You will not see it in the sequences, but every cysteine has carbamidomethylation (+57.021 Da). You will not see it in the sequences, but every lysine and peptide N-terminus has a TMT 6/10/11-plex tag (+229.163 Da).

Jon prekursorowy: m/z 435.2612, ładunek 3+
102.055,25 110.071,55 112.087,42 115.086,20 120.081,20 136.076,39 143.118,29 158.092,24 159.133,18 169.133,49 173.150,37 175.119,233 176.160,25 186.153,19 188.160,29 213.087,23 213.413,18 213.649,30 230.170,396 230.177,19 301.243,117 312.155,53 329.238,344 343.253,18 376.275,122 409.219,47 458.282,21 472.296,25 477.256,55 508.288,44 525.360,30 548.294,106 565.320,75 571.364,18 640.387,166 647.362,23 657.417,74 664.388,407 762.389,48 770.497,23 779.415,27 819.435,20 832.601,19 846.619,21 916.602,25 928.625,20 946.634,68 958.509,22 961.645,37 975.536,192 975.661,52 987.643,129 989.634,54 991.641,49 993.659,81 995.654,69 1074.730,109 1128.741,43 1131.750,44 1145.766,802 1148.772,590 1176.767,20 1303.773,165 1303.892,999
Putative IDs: {"VPVDVAYRR": "99%"}
Monoisotopic mass: 1302.7611 Da
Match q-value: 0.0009
Observed mass: 1302.762 Da
Residues the ladder does not order: P2-V3, A6-R8
Fragment annotation: 175.119 [y(1)]; 565.320 [y(4)]; 664.388 [y(5)]; 779.415 [y(6)]; 975.536 [y(8)]; 329.238 [b(1)]; 525.360 [b(3)]; 640.387 [b(4)]; 158.092 [y(1)-NH3]; 477.256 [y(3)-NH3]; 548.294 [y(4)-NH3]; 647.362 [y(5)-NH3]; 762.389 [y(6)-NH3]; 958.509 [y(8)-NH3]; 301.243 [a(1)]; 1303.773 [precursor]; 312.155 [internal-PVD]; 112.087 [imm. R-NH3]; 136.076 [imm. Y]; 230.170 [tag ion]

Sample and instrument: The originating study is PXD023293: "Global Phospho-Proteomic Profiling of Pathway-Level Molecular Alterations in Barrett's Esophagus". The sample was prepared from Homo sapiens. Conditions of this sample: material: esophageal biopsy; multiplexed: Barrett's esophagus, paired adjacent normal and non-Barrett's control biopsies. Proteolysis: trypsin. The spectra were recorded on Q Exactive HF-X. The peak lists were processed by MaxQuant, which moves fragments of known charge to their 1+ m/z.